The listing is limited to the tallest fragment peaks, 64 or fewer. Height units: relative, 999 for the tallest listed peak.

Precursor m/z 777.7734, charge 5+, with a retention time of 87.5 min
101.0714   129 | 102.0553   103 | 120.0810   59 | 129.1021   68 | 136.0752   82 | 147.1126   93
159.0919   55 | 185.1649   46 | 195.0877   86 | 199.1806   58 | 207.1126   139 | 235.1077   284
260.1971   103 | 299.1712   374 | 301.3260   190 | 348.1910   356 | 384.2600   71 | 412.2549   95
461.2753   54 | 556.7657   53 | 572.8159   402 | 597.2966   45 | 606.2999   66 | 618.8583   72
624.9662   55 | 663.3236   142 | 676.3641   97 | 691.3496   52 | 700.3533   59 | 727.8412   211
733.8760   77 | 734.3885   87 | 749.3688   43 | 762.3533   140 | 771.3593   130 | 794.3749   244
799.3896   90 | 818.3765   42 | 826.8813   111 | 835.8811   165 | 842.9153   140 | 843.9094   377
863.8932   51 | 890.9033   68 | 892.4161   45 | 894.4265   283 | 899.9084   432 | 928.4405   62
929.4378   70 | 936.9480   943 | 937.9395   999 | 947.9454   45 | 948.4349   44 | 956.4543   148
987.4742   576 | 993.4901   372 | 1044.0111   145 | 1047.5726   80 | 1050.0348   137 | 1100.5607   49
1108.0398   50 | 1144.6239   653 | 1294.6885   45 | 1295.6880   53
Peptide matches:
- GHTNQVSRMTVNESEQLVSCSMDDTVRYTNLTLR, probability 90%
Formula: C158H262N50O58S3; Calculated mass: 3883.8251 Da; Share of listed intensity explained: 44%; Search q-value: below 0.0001; Protein: WD repeat-containing protein 1 (Wdr1, O88342); Observed mass: 3883.831 Da; Stretches of unproven order: G1-H2, T3-T10, T25-R34
Fragment assignments:
101.0714  immonium Q
102.0553  immonium E
136.0752  immonium Y
195.0877  b_2
556.7657  b_10^2
597.2966  b_11-H2O^2
606.2999  b_11^2
618.8583  y_10^2
663.3236  b_12^2
676.3641  y_11^2
727.8412  b_13^2
733.8760  y_12^2
762.3533  b_14-H2O^2
771.3593  b_14^2
799.3896  y_13^2
826.8813  b_15-H2O^2
835.8811  b_15^2
842.9153  y_14^2
890.9033  b_16-H2O^2
894.4265  y_15^2
899.9084  b_16^2
929.4378  y_16-NH3^2
937.9395  y_16^2
947.9454  b_17-NH3^2
956.4543  b_17^2
987.4742  y_17^2
1044.0111  y_18^2
1108.0398  y_19^2
Probably mixed in: LGQLPPEDYVVVVK (2+), giving y_1 147.1126, b_3 299.1712, b_4 412.2549, y_9 1047.5726, y_10 1144.6239

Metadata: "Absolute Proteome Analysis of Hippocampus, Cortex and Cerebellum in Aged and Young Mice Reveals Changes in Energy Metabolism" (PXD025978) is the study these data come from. The sample was obtained from Mus musculus. Recorded for this sample: strain: C57BL/10J; extract: SDS lysate, MED FASP LysC and trypsin digest. Enzyme used for proteolysis: trypsin. Which instrument and fragmentation? Q Exactive HF and HCD.